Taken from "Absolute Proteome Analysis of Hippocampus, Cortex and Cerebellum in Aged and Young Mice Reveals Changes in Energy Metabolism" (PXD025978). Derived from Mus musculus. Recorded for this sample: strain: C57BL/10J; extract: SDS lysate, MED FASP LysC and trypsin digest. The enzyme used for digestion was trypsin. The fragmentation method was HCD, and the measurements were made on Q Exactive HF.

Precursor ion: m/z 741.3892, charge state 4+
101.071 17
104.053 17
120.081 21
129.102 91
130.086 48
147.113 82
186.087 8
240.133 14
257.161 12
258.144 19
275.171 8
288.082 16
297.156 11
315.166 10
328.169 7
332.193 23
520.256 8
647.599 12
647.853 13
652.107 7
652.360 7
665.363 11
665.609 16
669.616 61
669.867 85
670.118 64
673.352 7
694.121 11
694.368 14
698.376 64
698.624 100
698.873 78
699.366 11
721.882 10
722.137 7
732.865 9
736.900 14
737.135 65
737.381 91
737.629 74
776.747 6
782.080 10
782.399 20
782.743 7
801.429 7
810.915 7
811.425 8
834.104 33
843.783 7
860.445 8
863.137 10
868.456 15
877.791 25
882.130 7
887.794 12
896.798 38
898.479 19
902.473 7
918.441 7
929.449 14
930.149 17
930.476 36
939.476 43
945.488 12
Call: GDDAPRAVFPSIVGRPRHQGVMVGMGQK (0.90)
Mods: none | Formula: C127H208N42O36S2 | Calculated mass: 2961.5178 Da | Error: +3.3 ppm | Backbone bonds with an ion: 9 of 27 | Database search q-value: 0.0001 | Neutral mass: 2961.528 Da | Order not shown by the fragments: G1-D2, A4-F9, P10-M22
Peak annotations:
147.113: y(1)
275.171: y(2)
332.193: y(3)
520.256: y(5)
669.616: y(25)++++
698.376: y(26)++++
288.082: b(3)
929.449: b(9)
782.080: b(22)+++
834.104: b(24)+++
877.791: b(25)+++
896.798: b(26)+++
939.476: b(27)+++
129.102: y(1)-H2O
130.086: y(1)-NH3
257.161: y(2)-H2O
258.144: y(2)-NH3
315.166: y(3)-NH3
782.399: y(14)-NH3++
810.915: y(15)-NH3++
860.445: y(16)-NH3++
737.135: p-NH3++++
101.071: Imm-Q
104.053: Imm-M
120.081: Imm-F
669.867: y(25)++++ 13C
670.118: y(25)++++ 13C2
698.624: y(26)++++ 13C
698.873: y(26)++++ 13C2
737.381: p-NH3++++ 13C
737.629: p-NH3++++ 13C2